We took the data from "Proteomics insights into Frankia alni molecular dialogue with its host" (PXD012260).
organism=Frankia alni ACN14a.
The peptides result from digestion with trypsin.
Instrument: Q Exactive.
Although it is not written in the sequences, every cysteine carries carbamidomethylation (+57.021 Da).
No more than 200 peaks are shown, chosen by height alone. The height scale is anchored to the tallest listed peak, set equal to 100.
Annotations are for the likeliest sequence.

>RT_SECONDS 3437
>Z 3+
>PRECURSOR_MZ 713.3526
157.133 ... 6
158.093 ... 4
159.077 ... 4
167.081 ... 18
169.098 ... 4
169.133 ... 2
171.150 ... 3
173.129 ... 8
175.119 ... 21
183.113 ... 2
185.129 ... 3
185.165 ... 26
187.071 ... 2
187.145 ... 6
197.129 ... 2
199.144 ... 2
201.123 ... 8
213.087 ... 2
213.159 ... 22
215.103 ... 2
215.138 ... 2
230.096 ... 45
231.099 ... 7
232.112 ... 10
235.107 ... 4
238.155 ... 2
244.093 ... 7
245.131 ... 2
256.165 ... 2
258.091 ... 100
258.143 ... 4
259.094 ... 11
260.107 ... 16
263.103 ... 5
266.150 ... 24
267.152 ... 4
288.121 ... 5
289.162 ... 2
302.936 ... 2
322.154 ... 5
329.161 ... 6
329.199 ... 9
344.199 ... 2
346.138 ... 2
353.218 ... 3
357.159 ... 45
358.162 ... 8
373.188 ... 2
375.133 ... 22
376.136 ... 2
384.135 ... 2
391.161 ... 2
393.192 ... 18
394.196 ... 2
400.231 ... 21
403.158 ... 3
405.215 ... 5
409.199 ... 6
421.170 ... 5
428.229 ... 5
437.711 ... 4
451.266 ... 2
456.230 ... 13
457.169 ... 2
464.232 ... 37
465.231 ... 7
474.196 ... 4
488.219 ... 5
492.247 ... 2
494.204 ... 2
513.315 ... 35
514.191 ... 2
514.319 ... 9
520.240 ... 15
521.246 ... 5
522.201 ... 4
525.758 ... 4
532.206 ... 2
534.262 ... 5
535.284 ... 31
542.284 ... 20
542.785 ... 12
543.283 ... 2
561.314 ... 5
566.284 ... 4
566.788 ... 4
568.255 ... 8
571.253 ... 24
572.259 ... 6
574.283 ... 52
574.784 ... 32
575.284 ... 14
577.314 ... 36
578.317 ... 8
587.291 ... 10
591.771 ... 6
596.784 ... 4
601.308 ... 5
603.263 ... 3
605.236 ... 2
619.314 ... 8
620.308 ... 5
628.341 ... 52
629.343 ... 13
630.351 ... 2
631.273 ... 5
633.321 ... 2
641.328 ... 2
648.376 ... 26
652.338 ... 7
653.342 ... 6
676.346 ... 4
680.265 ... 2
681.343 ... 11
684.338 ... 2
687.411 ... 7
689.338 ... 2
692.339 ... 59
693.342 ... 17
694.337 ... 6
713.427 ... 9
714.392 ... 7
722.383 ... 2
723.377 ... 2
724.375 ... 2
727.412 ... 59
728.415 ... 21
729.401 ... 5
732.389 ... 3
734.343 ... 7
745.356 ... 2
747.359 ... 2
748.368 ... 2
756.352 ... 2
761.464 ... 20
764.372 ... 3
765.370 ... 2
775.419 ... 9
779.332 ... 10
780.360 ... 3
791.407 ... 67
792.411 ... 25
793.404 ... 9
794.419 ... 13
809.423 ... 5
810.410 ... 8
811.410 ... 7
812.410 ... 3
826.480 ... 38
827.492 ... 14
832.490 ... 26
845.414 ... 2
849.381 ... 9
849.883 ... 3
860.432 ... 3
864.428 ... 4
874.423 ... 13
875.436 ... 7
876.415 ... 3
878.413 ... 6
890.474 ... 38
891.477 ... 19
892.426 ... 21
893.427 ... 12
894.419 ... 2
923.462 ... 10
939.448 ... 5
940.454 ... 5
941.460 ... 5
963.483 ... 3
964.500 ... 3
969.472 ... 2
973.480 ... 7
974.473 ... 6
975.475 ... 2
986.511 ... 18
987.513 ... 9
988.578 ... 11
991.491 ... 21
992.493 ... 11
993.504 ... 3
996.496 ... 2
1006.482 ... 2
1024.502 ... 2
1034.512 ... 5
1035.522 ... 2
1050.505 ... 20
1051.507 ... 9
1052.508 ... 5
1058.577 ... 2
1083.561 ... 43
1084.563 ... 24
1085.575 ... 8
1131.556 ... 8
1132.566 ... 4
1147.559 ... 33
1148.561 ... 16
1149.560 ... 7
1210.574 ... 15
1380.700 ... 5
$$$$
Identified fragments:
y1+ 175.119
y2+ 322.154
y3+ 393.192
y4+ 464.232
y5+ 577.314
y5++ 289.162
y6+ 692.339
y7+ 791.407
y8+ 890.474
y9+ 1050.505
y9++ 525.758
y10+ 1147.559
y10++ 574.283
b2+ 213.159
b3+ 344.199
b5+ 587.291
b8+ 892.426
b9+ 991.491
y1-NH3+ 158.093
y4-CH4SO+ 400.231
y5-CH4SO+ 513.315
y6-CH4SO+ 628.341
y7-CH4SO+ 727.412
y8-CH4SO+ 826.480
y9-CH4SO+ 986.511
y10-CH4SO+ 1083.561
y10-CH4SO++ 542.284
y13-NH3++ 694.337
b9-H2O+ 973.480
a2+ 185.165
a8+ 864.428
int(LAA) 256.165
int(TGV) 258.143
int(VPC) 357.159
int(IMQ) 373.188
int(MQD) 375.133
int(QDF) 391.161
int(FTGV) 405.215
int(DFTG) 421.170
int(VPCV) 456.230
int(IMQD) 488.219
int(MQDF) 522.201
int(PCVVD) 571.253
int(PCVVDL) 684.338
int(VPC) iso1 358.162
int(MQD) iso1 376.136
y3+ iso1 394.196
y4+ iso1 465.231
y5-CH4SO+ iso1 514.319
y10-CH4SO++ iso1 542.785
y10-CH4SO++ iso2 543.283
int(PCVVD) iso1 572.259
y10++ iso1 574.784
y10++ iso2 575.284
y5+ iso1 578.317
y6-CH4SO+ iso1 629.343
y6-CH4SO+ iso2 630.351
y6+ iso1 693.342
y7-CH4SO+ iso1 728.415
y7+ iso1 792.411
y8+ iso1 891.477
b8+ iso1 893.427
y9-CH4SO+ iso1 987.513
b9+ iso1 992.493
b9+ iso2 993.504
y9+ iso1 1051.507
y9+ iso2 1052.508
y10-CH4SO+ iso1 1084.563
y10-CH4SO+ iso2 1085.575
y10+ iso1 1148.561
y10+ iso2 1149.560
Assignment: VIMQDFTGVPCVVDLAAM(ox)R
Conf.: 99%
Close rivals: n/a
Modifications: oxidation on M18; Formula: C92H152N24O28S3; Monoisotopic mass: 2137.0370 Da; Precursor error: -0.5 ppm; Share of listed intensity explained: 58%; Cleavages seen: 14 of 18; Source protein: Aconitate hydratase A (acnA, Q0RP21); Position in protein: 79-97; Protein's organism: Frankia alni; Precursor neutral mass: 2137.036 Da; Residues whose order the peaks leave open: V1-I2, Q4-D5, F6-G8